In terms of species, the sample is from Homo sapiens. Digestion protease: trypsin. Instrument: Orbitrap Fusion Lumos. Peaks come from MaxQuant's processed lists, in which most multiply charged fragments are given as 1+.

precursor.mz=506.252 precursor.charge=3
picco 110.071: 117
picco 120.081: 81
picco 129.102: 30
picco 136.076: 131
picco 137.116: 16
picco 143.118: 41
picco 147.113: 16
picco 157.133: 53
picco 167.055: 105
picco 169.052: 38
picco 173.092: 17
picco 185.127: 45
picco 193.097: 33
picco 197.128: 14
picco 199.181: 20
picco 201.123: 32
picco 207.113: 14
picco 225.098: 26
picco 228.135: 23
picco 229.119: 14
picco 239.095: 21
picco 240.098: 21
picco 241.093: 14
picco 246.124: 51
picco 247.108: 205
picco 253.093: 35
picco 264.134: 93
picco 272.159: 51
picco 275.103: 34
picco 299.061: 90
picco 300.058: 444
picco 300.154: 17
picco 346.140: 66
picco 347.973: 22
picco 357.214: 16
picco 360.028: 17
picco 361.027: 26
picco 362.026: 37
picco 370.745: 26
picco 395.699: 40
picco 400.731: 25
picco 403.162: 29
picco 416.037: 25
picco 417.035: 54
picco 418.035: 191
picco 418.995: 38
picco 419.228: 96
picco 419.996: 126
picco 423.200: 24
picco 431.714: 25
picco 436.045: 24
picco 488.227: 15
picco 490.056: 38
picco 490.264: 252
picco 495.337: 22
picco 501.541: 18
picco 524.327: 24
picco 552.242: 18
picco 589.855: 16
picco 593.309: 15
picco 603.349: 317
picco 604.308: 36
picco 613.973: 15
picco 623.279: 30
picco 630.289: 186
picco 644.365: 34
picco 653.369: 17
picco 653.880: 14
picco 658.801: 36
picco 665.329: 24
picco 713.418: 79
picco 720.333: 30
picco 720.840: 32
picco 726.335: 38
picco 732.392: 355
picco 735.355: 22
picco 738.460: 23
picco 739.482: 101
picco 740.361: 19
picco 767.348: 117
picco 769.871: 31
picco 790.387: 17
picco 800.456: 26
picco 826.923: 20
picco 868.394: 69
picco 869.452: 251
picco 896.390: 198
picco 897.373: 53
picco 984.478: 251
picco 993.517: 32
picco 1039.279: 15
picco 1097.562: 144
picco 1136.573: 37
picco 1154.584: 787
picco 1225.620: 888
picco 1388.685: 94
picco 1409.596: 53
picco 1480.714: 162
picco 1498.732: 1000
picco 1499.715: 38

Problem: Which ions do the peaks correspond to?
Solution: 1225.62 y11, 1154.58 y10, 732.39 y6, 603.35 y5, 490.26 y4, 869.45 y7, 984.48 y8, 896.39 b8-18, 630.29 b6-18, 1097.56 y9, 136.08 Imm-Y, 767.35 b7-18, 110.07 Imm-H, 419.23 y3, 1388.69 y12, 264.13 a2, 120.08 Imm-F, 346.14 b3-17, 897.37 b8-17, 272.16 y2, 185.13 y1, 1136.57 y10-18, 604.31 y11-18^2, 253.09 int(DH), 275.10 b2-17, 201.12 int(LD-28), 403.16 b4-17, 225.10 int(DH-28), 423.20 int(GLDH), 229.12 int(LD)

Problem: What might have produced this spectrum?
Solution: QYAGLDHELAFSR[Label:13C(6)15N(4)] - 0.99

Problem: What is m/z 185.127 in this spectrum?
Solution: m/z 185.127: y1, the last residue (R), charge 1+.

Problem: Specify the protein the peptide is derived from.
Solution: Sigma non-opioid intracellular receptor 1 (SIGMAR1, Q99720), residues 48 to 60.

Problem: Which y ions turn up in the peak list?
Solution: y1, y2, y3, y4, y5, y6, y7, y8, y9, y10, y11 and y12.

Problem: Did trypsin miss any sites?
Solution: No missed sites.